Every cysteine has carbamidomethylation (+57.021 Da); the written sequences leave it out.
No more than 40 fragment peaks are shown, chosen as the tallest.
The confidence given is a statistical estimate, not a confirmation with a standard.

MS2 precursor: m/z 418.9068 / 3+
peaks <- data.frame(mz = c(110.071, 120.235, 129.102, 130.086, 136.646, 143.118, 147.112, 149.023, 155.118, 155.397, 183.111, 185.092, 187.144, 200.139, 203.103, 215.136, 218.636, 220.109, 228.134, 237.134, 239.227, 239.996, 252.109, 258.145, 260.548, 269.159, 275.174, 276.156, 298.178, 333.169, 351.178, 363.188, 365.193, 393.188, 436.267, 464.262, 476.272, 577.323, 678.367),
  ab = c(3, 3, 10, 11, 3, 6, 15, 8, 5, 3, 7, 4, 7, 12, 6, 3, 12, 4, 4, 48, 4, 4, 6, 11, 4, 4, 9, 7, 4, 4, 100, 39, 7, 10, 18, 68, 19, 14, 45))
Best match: VHNIITTLSEK [very high, 99%]
Modified residues: none
Intensity explained: 82%
Cleavages seen: 9 of 10
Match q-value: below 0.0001
Protein: Phosphoribosylformylglycinamidine synthase subunit PurS (purS, A0A8G2HZG4)
Taxon: Staphylococcus aureus
Residues the ladder does not order: V1-H2
Peak assignments: 110.07 = imm. H | 129.10 = y1-H2O | 130.09 = y1-NH3 | 147.11 = y1 | 185.09 = internal-TT-H2O | 200.14 = internal-NI-CO | 203.10 = internal-TT | 228.13 = internal-NI | 237.13 = b2 | 252.11 = internal-HN | 258.15 = y2-H2O | 276.16 = y2 | 333.17 = b3-H2O | 351.18 = b3 | 363.19 = y3 | 365.19 = internal-HNI | 436.27 = a4 | 464.26 = b4 | 476.27 = y4 | 577.32 = y5 | 678.37 = y6

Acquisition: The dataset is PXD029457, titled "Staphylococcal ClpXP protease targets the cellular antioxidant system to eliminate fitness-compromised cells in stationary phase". The sample comes from Staphylococcus aureus. The digest was prepared with trypsin. Instrument for these spectra: Orbitrap Fusion Lumos.